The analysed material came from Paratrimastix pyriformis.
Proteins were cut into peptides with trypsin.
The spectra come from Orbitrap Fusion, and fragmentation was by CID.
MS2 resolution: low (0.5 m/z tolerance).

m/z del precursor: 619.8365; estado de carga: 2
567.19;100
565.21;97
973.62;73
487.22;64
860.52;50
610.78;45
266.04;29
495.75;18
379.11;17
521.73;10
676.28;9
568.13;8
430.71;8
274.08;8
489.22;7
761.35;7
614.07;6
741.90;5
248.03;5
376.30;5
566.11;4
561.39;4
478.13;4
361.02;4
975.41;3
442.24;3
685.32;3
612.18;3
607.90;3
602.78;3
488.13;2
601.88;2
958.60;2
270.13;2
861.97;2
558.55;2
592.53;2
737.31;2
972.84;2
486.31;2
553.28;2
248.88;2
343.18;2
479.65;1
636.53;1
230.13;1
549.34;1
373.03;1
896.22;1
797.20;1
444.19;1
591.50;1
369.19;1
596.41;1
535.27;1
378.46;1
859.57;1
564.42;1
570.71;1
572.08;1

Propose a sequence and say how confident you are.
  [TMT6plex]-IVGDFVLC[Carbamidomethyl]S: 99%

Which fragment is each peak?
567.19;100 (?)
565.21;97 (?)
973.62;73 (b7)
487.22;64 (?)
860.52;50 (b6)
610.78;45 (precursor-H2O++)
266.04;29 (y2)
495.75;18 (?)
379.11;17 (y3)
521.73;10 (?)
676.28;9 (?)
568.13;8 (?)
430.71;8 (?)
274.08;8 (?)
489.22;7 (?)
761.35;7 (b5)
614.07;6 (?)
741.90;5 (?)
248.03;5 (y2-H2O)
376.30;5 (?)
566.11;4 (?)
561.39;4 (?)
478.13;4 (y4)
361.02;4 (y3-H2O)
975.41;3 (?)
442.24;3 (b2)
685.32;3 (?)
612.18;3 (?)
607.90;3 (?)
602.78;3 (?)
488.13;2 (?)
601.88;2 (?)
958.60;2 (?)
270.13;2 (?)
861.97;2 (?)
558.55;2 (?)
592.53;2 (?)
737.31;2 (?)
972.84;2 (?)
486.31;2 (?)
553.28;2 (?)
248.88;2 (?)
343.18;2 (?)
479.65;1 (?)
636.53;1 (?)
230.13;1 (?)
549.34;1 (?)
373.03;1 (?)
896.22;1 (?)
797.20;1 (?)
444.19;1 (?)
591.50;1 (?)
369.19;1 (?)
596.41;1 (?)
535.27;1 (?)
378.46;1 (?)
859.57;1 (?)
564.42;1 (?)
570.71;1 (?)
572.08;1 (?)

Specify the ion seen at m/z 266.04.
The ion y2 gives the peak at m/z 266.04; it corresponds to the last 2 residues (CS), charge 1+.